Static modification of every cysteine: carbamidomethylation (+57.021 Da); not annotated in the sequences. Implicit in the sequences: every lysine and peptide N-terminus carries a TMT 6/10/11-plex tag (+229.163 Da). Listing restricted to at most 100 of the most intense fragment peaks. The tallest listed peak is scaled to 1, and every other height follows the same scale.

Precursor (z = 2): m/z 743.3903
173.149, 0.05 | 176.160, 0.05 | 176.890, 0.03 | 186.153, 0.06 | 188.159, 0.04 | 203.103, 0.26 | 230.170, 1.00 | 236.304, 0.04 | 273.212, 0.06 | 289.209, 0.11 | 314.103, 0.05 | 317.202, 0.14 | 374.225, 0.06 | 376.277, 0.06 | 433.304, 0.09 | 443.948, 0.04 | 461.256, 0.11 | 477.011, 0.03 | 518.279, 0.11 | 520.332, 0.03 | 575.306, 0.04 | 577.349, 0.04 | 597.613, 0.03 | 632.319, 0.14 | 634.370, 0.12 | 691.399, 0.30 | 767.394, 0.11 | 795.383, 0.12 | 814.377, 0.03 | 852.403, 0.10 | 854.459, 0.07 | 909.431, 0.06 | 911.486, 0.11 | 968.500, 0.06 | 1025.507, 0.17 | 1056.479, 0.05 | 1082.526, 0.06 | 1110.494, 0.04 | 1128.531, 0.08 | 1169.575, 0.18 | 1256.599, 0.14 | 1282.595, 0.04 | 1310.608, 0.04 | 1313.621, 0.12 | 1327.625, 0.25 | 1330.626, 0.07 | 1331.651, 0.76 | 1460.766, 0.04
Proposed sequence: SGSGGGYGGGSGK [high, 99%]
Calculated mass: 1484.7625 Da | Precursor mass error: +2.4 ppm | Matched intensity: 58% | Bond coverage: 12 of 12 | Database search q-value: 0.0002 | Taxon: Homo sapiens | Peptide ends: one end was not made by the enzyme | Order taken from the database: none
Ions assigned: tag ion at 230.170; y6 at 691.399; y12 at 1169.575; y10 at 1025.507; b1 at 317.202; b6 at 632.319; b7 at 795.383; y5 at 634.370; a7 at 767.394; y8 at 911.486; a1 at 289.209; b4 at 518.279; b3 at 461.256; b8 at 852.403; y2 at 433.304; y7 at 854.459; b2 at 374.225; y9 at 968.500; y1 at 376.277; b9 at 909.431; b5 at 575.306; b12 at 1110.494; y4 at 577.349; y3 at 520.332

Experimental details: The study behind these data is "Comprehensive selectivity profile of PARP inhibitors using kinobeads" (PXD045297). This one is from Homo sapiens. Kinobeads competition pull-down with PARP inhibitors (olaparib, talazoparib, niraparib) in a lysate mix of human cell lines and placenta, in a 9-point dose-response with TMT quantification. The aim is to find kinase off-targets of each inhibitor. Protein cleavage by trypsin.